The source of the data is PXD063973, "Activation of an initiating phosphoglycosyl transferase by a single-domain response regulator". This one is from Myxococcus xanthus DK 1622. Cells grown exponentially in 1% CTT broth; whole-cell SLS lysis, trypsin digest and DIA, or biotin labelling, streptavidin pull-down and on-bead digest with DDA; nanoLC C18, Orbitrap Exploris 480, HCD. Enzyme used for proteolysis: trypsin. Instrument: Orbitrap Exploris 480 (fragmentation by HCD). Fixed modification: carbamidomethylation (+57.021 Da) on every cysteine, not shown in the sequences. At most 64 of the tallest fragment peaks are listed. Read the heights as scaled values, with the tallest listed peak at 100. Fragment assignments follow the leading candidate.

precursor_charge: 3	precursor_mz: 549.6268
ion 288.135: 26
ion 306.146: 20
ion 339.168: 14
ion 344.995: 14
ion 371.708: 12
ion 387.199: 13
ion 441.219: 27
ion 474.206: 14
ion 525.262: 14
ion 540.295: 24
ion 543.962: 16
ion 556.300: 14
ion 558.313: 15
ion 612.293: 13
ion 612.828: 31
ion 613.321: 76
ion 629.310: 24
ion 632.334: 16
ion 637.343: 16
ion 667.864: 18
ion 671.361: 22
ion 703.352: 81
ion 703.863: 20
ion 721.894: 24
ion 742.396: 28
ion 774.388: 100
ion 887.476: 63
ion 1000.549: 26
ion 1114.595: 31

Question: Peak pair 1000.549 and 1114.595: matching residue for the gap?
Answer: Gap: 114.046 | Match: asparagine (N) | Residue mass: 114.043

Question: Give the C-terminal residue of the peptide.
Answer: R, that is, arginine.

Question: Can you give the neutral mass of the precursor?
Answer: 1645.859 Da, from (m/z − 1.00728) × 3.

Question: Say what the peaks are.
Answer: 288.135 b3-H2O, 306.146 b3, 387.199 b4-H2O, 441.219 y3, 540.295 y4, 612.828 y10-H2O²⁺, 613.321 y10-NH3²⁺, 629.310 b6-H2O, 671.361 y11²⁺, 703.352 y5, 721.894 y12²⁺, 742.396 b7-H2O, 774.388 y6, 887.476 y7, 1000.549 y8, 1114.595 y9

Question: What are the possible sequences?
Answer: GFTVQNLLAYVHER
Conf.: 99%

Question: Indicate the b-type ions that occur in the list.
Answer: b3.

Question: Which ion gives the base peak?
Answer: At m/z 774.388 the ion is y6, which denotes the last 6 residues (AYVHER), charge 1+.